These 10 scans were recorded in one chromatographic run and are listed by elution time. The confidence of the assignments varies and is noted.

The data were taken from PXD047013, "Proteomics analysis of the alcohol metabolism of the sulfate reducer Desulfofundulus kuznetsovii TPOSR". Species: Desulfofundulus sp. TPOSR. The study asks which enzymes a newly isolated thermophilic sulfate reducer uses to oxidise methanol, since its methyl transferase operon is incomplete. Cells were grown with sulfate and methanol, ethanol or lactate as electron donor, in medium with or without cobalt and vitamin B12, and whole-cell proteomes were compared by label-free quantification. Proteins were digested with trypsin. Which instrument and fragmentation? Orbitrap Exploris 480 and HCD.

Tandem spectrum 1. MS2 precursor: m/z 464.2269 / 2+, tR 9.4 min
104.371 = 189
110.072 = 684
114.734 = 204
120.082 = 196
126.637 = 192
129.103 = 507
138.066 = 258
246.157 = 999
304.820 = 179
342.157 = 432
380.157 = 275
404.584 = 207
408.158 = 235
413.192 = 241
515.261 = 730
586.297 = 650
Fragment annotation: 246.16 (y2 +AR), 515.26 (y5 +PGD), 586.30 (y6 +A), 342.16 (b3 +FGH), 413.19 (b4 +A), 110.07 (immonium H), 120.08 (immonium F)
Possible identities: {"FGHAPGDAR": "high, 90%"}
Modified residues: none; Explained intensity: 64%; Backbone bonds with an ion: 3 of 8; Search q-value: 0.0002

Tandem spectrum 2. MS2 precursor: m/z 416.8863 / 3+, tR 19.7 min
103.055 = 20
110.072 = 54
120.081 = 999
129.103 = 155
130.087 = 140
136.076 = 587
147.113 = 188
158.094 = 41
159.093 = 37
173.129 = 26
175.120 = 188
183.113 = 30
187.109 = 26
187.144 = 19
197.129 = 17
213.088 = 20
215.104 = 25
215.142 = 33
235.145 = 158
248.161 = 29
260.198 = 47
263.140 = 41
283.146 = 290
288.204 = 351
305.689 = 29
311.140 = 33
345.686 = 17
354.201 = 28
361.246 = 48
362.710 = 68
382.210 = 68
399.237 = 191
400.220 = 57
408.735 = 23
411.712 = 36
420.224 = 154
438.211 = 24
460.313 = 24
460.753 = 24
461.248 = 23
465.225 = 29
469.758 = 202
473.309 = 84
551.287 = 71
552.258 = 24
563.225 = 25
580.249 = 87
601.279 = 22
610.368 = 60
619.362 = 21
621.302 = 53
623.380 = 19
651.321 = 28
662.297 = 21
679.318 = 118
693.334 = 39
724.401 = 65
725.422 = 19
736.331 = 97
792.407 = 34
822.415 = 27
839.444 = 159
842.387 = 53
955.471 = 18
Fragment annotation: 147.11 (y1 +K), 260.20 (y2 +I), 473.31 (y5 +GGV), 610.37 (y6 +H), 305.69 (y6++), 362.71 (y7++ +N), 839.44 (y8 +D), 420.22 (y8++), 469.76 (y9++ +V), 551.29 (y10++ +Y), 311.14 (b2 +FY), 129.10 (y1-H2O), 130.09 (y1-NH3), 354.20 (y7-NH3++), 822.42 (y8-NH3), 411.71 (y8-NH3++), 460.75 (y9-H2O++), 461.25 (y9-NH3++), 283.15 (a2), 382.21 (a3), 187.11 (internal VD-CO), 215.10 (internal VD), 235.15 (internal YV-CO), 263.14 (internal YV), 110.07 (immonium H), 120.08 (immonium F), 136.08 (immonium Y)
Possible identities: {"FYVDNHGGVIK": "very high, 99%"}
Modified residues: none; Explained intensity: 66%; Backbone bonds with an ion: 8 of 10; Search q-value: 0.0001

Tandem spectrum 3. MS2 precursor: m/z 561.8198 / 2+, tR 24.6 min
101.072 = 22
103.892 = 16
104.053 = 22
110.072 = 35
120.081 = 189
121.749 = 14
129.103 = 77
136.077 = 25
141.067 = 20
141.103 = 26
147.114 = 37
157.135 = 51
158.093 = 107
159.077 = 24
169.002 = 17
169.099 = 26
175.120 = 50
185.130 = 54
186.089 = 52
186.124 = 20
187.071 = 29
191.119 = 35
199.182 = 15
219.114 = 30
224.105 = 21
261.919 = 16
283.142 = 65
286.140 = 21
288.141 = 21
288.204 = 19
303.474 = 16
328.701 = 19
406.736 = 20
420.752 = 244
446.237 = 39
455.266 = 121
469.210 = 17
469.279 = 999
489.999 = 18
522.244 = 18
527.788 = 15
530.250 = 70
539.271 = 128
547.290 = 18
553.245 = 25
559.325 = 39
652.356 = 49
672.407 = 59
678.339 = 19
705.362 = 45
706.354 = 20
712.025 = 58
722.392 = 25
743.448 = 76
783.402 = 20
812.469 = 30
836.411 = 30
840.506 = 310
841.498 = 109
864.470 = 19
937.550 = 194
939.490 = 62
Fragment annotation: 175.12 (y1 +R), 446.24 (y4 +EAA), 559.33 (y5 +L), 672.41 (y6 +L), 743.45 (y7 +A), 840.51 (y8 +P), 420.75 (y8++), 937.55 (y9 +P), 469.28 (y9++), 186.09 (b2 +NA), 283.14 (b3 +P), 547.29 (b6-NH3), 158.09 (a2), 141.10 (internal AP-CO), 157.14 (internal AL-CO), 169.10 (internal AP), 185.13 (internal AL)
Possible identities: {"NAPPALLEAAR": "very high, 99%"}
Modified residues: none; Explained intensity: 59%; Backbone bonds with an ion: 7 of 10; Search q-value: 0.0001; From protein: Pimeloyl-ACP methyl ester carboxylesterase (SAMN02745219_00895, A0A1M6DFB6)

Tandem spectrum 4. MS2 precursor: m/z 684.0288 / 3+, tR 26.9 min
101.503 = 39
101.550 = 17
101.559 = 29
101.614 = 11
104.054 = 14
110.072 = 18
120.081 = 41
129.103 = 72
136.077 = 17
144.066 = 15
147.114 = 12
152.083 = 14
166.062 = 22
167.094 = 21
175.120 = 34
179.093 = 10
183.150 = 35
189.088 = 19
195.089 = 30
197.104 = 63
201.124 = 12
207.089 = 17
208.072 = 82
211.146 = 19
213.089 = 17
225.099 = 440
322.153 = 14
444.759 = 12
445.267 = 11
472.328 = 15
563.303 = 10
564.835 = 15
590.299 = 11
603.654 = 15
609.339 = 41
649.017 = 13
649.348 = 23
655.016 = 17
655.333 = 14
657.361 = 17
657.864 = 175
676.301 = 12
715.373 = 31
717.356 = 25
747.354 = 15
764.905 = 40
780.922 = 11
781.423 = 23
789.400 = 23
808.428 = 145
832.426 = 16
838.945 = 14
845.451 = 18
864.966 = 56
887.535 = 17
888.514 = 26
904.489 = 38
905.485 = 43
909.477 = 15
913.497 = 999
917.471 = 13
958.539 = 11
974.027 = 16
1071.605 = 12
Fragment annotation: 175.12 (y1 +R), 564.84 (y9++), 657.86 (y11++ +GE), 715.37 (y12++ +D), 764.91 (y13++ +V), 808.43 (y14++ +S), 864.97 (y15++ +L), 913.50 (y16++ +P), 655.02 (y17+++ +H), 225.10 (b2 +SH), 322.15 (b3 +P), 649.35 (y11-NH3++), 904.49 (y16-H2O++), 207.09 (b2-H2O), 197.10 (a2), 183.15 (internal PL-CO), 201.12 (internal LS), 211.15 (internal PL), 110.07 (immonium H)
Possible identities: {"SHPLSVDGEVLQSIRQER": "high, 90%"}
Modified residues: none; Explained intensity: 70%; Backbone bonds with an ion: 9 of 17; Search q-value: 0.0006; From protein: UPF0042 nucleotide-binding protein (SAMN02745219_00585, A0A1M6C3S6)

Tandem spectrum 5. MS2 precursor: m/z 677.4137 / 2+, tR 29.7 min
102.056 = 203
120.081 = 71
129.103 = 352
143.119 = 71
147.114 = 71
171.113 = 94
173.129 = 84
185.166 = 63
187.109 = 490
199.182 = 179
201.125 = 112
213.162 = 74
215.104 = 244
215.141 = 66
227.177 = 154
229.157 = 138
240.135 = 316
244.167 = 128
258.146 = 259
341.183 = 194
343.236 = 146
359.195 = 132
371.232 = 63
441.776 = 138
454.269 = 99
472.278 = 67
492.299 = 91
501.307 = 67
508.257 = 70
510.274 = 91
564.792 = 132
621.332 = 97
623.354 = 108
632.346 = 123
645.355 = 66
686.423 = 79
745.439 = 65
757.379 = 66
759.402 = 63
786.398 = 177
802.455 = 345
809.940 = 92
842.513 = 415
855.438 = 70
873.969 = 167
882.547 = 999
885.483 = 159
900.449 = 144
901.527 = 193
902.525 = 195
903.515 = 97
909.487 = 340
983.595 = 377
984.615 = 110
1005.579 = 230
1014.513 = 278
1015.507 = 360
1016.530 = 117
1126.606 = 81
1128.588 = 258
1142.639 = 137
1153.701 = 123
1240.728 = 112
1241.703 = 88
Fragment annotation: 147.11 (y1 +K), 686.42 (y6), 882.55 (y8 +PV), 441.78 (y8++), 983.60 (y9 +T), 492.30 (y9++), 1153.70 (y11 +GL), 1240.73 (y12 +S), 201.13 (b2 +IS), 258.15 (b3 +G), 371.23 (b4 +L), 472.28 (b5 +T), 129.10 (y1-H2O), 240.14 (b3-H2O), 454.27 (b5-H2O), 173.13 (a2), 343.24 (a4), 359.20 (internal SGLT), 510.27 (internal PVQAN), 623.35 (internal PVQANI)
Possible identities: {"ISGLTPVQANILK": "very high, 99%"}
Modified residues: none; Explained intensity: 35%; Backbone bonds with an ion: 7 of 12; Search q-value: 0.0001; From protein: Dihydropteroate synthase (SAMN02745219_01051, A0A1M6DY68)

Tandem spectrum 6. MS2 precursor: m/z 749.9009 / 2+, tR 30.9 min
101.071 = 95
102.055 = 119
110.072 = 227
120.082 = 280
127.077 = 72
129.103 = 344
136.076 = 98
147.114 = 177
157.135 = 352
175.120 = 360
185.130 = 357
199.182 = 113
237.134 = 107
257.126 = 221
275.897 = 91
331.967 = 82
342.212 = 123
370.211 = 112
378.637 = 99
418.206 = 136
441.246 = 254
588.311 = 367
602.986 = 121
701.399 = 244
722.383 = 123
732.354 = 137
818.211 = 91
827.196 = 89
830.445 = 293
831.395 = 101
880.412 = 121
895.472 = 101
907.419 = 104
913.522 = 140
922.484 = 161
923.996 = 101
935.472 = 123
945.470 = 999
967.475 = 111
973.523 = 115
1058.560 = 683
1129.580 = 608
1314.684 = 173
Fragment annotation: 175.12 (y1 +R), 418.21 (y3 +QD), 588.31 (y5 +GI), 701.40 (y6 +L), 830.45 (y7 +E), 945.47 (y8 +D), 1058.56 (y9 +I), 1129.58 (y10 +A), 1314.68 (y12 +GQ), 185.13 (b2 +AL), 370.21 (b4 +GQ), 441.25 (b5 +A), 157.14 (a2), 257.13 (internal GQA), 101.07 (immonium Q), 102.06 (immonium E)
Possible identities: {"ALGQAIDELGIQDR": "very high, 99%"}
Modified residues: none; Explained intensity: 60%; Backbone bonds with an ion: 9 of 13; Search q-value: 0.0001

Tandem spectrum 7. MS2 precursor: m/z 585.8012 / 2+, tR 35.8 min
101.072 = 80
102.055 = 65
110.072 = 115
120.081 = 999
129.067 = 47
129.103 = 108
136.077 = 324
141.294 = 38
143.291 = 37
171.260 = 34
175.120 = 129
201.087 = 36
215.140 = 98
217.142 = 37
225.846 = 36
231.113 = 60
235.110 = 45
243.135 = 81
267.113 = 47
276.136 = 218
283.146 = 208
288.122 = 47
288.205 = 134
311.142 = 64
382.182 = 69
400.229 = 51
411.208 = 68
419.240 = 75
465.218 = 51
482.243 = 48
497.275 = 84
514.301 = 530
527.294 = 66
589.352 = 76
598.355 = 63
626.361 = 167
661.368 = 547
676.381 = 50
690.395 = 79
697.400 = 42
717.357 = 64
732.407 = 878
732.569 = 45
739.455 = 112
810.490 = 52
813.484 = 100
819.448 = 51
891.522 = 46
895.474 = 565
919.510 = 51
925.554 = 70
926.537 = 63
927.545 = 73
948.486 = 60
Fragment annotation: 175.12 (y1 +R), 288.21 (y2 +I), 514.30 (y4 +PE), 661.37 (y5 +F), 732.41 (y6 +A), 895.47 (y7 +Y), 129.07 (b2 +GA), 276.14 (b3 +F), 497.28 (y4-NH3), 101.07 (a2), 215.14 (internal EI-CO), 235.11 (internal YA), 243.14 (internal EI), 283.15 (internal FY-CO), 311.14 (internal FY), 382.18 (internal AFY), 102.06 (immonium E), 120.08 (immonium F), 136.08 (immonium Y)
Possible identities: {"GAFYAFPEIR": "very high, 99%"}
Modified residues: none; Explained intensity: 70%; Backbone bonds with an ion: 7 of 9; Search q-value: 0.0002

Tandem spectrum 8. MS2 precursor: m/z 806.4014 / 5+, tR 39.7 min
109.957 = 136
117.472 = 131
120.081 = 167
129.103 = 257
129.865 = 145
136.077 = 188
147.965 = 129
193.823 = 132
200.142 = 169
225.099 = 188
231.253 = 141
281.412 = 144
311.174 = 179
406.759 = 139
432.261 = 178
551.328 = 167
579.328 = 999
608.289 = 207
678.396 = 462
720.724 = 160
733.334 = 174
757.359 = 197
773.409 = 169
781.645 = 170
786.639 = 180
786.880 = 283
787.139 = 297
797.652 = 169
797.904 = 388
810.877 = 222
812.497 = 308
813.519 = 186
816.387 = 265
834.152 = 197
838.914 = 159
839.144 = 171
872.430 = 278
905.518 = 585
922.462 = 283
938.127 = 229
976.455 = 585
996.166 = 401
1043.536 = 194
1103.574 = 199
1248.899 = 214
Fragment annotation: 432.26 (y4), 579.33 (y5 +F), 678.40 (y6 +V), 905.52 (y8 +NL), 551.33 (y10++ +PV), 225.10 (b2 +SH), 872.43 (b16++), 976.46 (b27+++), 311.17 (internal PVN), 120.08 (immonium F)
Possible identities: {"SHM(+15.99)VMPHGIHATISDLVTQAHVGM(+15.99)DNDPVNLVFSAVR": "very low, 25%", "SHMVM(+15.99)PHGIHATISDLVTQAHVGM(+15.99)DNDPVNLVFSAVR": "very low, 25%", "SHM(+15.99)VM(+15.99)PHGIHATISDLVTQAHVGMDNDPVNLVFSAVR": "very low, 5%"}
The doubt is over which residue is modified.

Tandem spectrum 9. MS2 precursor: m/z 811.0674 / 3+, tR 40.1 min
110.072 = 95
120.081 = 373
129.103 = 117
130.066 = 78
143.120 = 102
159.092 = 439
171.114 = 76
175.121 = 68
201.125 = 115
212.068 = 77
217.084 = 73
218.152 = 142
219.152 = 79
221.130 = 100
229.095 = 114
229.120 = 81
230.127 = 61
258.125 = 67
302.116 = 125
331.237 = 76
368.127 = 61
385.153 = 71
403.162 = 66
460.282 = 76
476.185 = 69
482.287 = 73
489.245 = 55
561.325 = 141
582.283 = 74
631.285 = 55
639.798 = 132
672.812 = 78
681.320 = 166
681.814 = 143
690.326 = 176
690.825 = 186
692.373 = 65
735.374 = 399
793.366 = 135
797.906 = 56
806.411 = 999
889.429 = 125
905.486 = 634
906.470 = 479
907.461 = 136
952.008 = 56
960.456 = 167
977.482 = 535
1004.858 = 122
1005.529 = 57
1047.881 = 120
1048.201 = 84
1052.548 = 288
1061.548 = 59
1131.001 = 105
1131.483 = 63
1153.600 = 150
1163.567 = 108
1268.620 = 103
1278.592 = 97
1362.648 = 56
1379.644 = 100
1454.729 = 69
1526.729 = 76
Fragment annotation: 218.15 (y2 +AK), 331.24 (y3 +I), 460.28 (y4 +E), 561.33 (y5 +T), 735.37 (y6 +C(+71.04)), 806.41 (y7 +A), 905.49 (y8 +V), 1052.55 (y9 +F), 1153.60 (y10 +T), 1268.62 (y11 +D), 1454.73 (y12 +W), 229.10 (b2 +NN), 793.37 (b7), 977.48 (b9 +LA), 489.25 (b9++), 1163.57 (b10 +W), 582.28 (b10++), 1278.59 (b11 +D), 639.80 (b11++), 1379.64 (b12 +T), 690.33 (b12++), 1526.73 (b13 +F), 129.10 (y1-H2O), 201.13 (y2-NH3), 212.07 (b2-NH3), 889.43 (b8-NH3), 960.46 (b9-NH3), 631.29 (b11-NH3++), 681.32 (b12-H2O++), 681.81 (b12-NH3++), 258.13 (a3), 143.12 (internal VA-CO), 171.11 (internal VA), 217.08 (internal DT), 302.12 (internal WD), 385.15 (internal WDT-H2O), 403.16 (internal WDT), 476.19 (internal AC(+71.04)TE), 110.07 (immonium H), 120.08 (immonium F), 159.09 (immonium W), 690.83 (b12++ M+1)
Possible identities: {"NNGEIHQLAWDTFVAC(+71.04)TEIAK": "very high, 99%"}
Modified residues: propionamide on C16; Explained intensity: 78%; Backbone bonds with an ion: 13 of 20; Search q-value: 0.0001; From protein: Fructose-1,6-bisphosphate aldolase/phosphatase (fbp, A0A1M6EZI1)

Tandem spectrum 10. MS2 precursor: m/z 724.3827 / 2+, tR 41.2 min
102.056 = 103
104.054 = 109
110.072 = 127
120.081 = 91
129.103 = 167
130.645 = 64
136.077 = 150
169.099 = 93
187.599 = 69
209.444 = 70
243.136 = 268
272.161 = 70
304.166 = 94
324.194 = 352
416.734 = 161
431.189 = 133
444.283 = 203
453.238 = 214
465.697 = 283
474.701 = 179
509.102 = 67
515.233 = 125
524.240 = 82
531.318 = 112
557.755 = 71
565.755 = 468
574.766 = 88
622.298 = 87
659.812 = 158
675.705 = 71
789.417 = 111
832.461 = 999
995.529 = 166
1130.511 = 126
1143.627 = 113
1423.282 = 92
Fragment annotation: 444.28 (y4), 531.32 (y5 +S), 832.46 (y8 +PGF), 416.73 (y8++), 995.53 (y9 +Y), 324.19 (b3 +(-17.03)-QVL), 453.24 (b4 +E), 129.10 (y1-H2O), 243.14 (internal LE), 102.06 (immonium E), 120.08 (immonium F), 136.08 (immonium Y)
Possible identities: {"(-17.03)-QVLEYPGFSPSLK": "high, 90%"}
Modified residues: cyclisation to pyroglutamate on the N-terminus; Explained intensity: 50%; Backbone bonds with an ion: 5 of 12; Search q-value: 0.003; From protein: Tetratricopeptide repeat-containing protein (SAMN02745219_01512, A0A1M6FQ53)